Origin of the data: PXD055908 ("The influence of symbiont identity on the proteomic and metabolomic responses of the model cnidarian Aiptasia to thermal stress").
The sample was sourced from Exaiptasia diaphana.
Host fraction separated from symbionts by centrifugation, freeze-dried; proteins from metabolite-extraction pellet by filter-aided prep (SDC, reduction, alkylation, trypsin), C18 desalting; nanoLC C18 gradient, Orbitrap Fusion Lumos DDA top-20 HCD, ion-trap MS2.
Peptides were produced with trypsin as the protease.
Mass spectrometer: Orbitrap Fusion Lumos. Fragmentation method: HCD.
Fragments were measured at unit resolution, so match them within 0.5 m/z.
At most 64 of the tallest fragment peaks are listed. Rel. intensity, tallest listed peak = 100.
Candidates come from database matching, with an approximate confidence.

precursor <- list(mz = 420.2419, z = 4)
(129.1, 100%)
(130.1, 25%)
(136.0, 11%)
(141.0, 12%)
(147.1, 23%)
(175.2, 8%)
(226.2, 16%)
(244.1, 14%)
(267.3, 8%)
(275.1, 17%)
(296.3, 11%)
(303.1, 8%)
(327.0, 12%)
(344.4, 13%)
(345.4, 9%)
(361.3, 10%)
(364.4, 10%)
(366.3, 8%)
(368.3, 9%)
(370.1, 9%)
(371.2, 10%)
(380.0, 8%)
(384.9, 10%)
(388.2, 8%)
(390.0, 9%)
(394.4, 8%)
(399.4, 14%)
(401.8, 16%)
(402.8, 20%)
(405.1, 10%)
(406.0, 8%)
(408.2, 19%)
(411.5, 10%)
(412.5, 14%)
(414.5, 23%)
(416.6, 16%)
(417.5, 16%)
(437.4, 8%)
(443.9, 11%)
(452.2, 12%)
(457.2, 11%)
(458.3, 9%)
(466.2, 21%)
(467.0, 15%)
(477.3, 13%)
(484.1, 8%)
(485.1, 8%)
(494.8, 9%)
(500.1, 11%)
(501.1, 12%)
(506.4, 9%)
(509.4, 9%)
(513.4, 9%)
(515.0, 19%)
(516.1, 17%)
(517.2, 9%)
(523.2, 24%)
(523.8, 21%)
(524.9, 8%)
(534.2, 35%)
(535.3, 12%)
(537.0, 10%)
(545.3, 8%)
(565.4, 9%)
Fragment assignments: 147.1 -> y1, 275.1 -> y2, 477.3 -> y4, 534.2 -> y5, 371.2 -> b3, 303.1 -> b5 2+, 129.1 -> y1-H2O, 535.3 -> y5 isotope
Best match: NKKPHVQVNVGSDKK
How sure: 0.99
Molecular formula: C72H124N24O22
Precursor mass error: +3.7 ppm
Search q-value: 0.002
Protein: Uncharacterized protein (A0A913YB00)
Order taken from the database: N1-K3, P4-H5, V6-V10, S12-D13